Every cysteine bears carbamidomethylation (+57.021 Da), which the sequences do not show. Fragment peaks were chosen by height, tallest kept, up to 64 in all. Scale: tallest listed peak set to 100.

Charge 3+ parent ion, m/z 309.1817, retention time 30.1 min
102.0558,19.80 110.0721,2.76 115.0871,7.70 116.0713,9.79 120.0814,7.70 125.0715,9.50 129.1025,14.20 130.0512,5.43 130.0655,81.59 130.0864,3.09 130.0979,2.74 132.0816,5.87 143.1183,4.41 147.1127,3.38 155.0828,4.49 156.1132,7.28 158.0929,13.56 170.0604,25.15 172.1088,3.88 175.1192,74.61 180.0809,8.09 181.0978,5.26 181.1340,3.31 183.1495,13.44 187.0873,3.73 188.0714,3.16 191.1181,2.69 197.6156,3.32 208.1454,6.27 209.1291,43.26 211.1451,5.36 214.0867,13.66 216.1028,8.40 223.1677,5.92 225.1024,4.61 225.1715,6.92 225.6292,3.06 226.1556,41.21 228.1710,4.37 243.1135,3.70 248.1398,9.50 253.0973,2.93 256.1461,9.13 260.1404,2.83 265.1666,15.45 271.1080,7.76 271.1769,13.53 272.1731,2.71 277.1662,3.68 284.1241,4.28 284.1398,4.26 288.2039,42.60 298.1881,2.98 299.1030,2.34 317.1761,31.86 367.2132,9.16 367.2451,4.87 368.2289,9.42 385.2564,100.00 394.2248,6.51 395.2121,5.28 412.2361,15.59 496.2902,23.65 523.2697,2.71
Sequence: KPWEPLR
Estimated confidence: 0.99
PTMs: none | Chemical formula: C44H68N12O10 | Monoisotopic mass: 924.5181 Da | Matched intensity: 55% | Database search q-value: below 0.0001 | From protein: Large ribosomal subunit protein uL13 (rplM, A0A0B7GQB7) | Position in protein: 96-102
Peaks accounted for:
102.0558,19.80(imm E) 110.0721,2.76(none) 115.0871,7.70(none) 116.0713,9.79(none) 120.0814,7.70(none) 125.0715,9.50(none) 129.1025,14.20(none) 130.0512,5.43(none) 130.0655,81.59(none) 130.0864,3.09(none) 130.0979,2.74(none) 132.0816,5.87(none) 143.1183,4.41(none) 147.1127,3.38(none) 155.0828,4.49(none) 156.1132,7.28(none) 158.0929,13.56(y1-NH3) 170.0604,25.15(none) 172.1088,3.88(none) 175.1192,74.61(y1) 180.0809,8.09(none) 181.0978,5.26(none) 181.1340,3.31(none) 183.1495,13.44(internal PL-CO) 187.0873,3.73(none) 188.0714,3.16(none) 191.1181,2.69(none) 197.6156,3.32(b3-H2O²⁺) 208.1454,6.27(b2-H2O) 209.1291,43.26(b2-NH3) 211.1451,5.36(internal PL) 214.0867,13.66(none) 216.1028,8.40(none) 223.1677,5.92(none) 225.1024,4.61(none) 225.1715,6.92(none) 225.6292,3.06(none) 226.1556,41.21(b2) 228.1710,4.37(none) 243.1135,3.70(none) 248.1398,9.50(none) 253.0973,2.93(none) 256.1461,9.13(internal PW-CO) 260.1404,2.83(none) 265.1666,15.45(none) 271.1080,7.76(none) 271.1769,13.53(y2-NH3) 272.1731,2.71(none) 277.1662,3.68(none) 284.1241,4.28(none) 284.1398,4.26(internal PW) 288.2039,42.60(y2) 298.1881,2.98(none) 299.1030,2.34(none) 317.1761,31.86(none) 367.2132,9.16(none) 367.2451,4.87(y3-H2O) 368.2289,9.42(y3-NH3) 385.2564,100.00(y3) 394.2248,6.51(b3-H2O) 395.2121,5.28(b3-NH3) 412.2361,15.59(b3) 496.2902,23.65(y4-H2O) 523.2697,2.71(b4-H2O)

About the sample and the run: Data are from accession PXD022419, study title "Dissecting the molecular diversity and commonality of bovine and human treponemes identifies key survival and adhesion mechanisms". The sample: material: cell pellet. Proteolysis: trypsin. Analysis was carried out on Q Exactive.